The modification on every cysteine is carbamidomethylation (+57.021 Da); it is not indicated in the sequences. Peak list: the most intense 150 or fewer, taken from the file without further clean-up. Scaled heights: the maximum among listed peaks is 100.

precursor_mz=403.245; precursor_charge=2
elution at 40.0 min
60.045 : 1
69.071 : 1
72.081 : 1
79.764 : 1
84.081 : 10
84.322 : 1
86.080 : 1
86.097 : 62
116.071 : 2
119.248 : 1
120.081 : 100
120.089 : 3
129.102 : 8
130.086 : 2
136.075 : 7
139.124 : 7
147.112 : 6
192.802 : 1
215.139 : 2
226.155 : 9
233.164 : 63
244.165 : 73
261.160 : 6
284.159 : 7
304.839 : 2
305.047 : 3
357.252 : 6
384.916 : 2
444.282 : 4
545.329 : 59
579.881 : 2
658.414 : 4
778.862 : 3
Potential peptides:
- FITSLPK - 0.98
Chemical formula: C39H64N8O10 | Calculated mass: 804.4745 Da | Intensity explained: 90% | Bond coverage: 6 of 6 | Observed mass: 804.475 Da | Residues the ladder does not order: none
Labelled peaks: immonium S 60.045 | immonium K-NH3 84.081 | immonium L/I 86.097 | immonium F 120.081 | y1-H2O 129.102 | y1-NH3 130.086 | y1 147.112 | internal IT 215.139 | y2-H2O 226.155 | a2 233.164 | y2 244.165 | b2 261.160 | y3 357.252 | y4 444.282 | y5 545.329 | y6 658.414

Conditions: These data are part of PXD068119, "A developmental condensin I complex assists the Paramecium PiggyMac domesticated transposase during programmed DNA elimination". Species: Paramecium tetraurelia. The protease here was trypsin. The peptides were measured on timsTOF Pro 2.